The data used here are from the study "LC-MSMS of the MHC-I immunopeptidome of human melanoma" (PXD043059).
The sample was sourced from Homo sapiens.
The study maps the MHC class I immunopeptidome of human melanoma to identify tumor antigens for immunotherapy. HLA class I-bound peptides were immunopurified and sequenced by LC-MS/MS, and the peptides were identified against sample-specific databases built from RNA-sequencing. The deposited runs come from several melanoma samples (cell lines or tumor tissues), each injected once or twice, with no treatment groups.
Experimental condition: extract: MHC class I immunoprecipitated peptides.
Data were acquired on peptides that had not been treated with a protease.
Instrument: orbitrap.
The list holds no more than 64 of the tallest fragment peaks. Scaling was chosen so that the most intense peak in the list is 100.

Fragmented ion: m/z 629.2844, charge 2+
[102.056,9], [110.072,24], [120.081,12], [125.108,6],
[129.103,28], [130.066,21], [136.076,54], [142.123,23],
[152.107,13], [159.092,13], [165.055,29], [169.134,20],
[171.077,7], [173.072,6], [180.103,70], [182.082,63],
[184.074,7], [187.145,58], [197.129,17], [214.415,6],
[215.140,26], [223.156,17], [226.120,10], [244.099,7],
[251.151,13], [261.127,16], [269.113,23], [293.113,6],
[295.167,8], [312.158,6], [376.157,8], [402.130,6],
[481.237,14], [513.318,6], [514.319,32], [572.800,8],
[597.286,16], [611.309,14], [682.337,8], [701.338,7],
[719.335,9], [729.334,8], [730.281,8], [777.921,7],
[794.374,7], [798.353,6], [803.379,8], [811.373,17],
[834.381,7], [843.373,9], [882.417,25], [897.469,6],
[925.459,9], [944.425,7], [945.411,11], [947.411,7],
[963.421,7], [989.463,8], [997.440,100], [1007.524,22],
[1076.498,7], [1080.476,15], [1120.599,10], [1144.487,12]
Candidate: LM[+15.9949]DAERAWSY
Confidence: very strong
Other possibilities: none found
Mass error: +3.7 ppm
Explained intensity: 39%
Protein: Signal recognition particle subunit SRP68 (SRP68, Q9UHB9)
Location: 128-137
Organism: Homo sapiens
Fragment ions: 102.056 imm E | 136.076 imm Y | 159.092 imm W | 182.082 y1 | 197.129 b2-CH4SO | 261.127 b2 | 269.113 y2 | 312.158 b3-CH4SO | 376.157 b3 | 597.286 p-CH4SO^2 | 682.337 y5 | 803.379 b7 | 811.373 y6 | 882.417 y7 | 925.459 b8-CH4SO | 989.463 b8 | 997.440 y8 | 1076.498 b9 | 1144.487 y9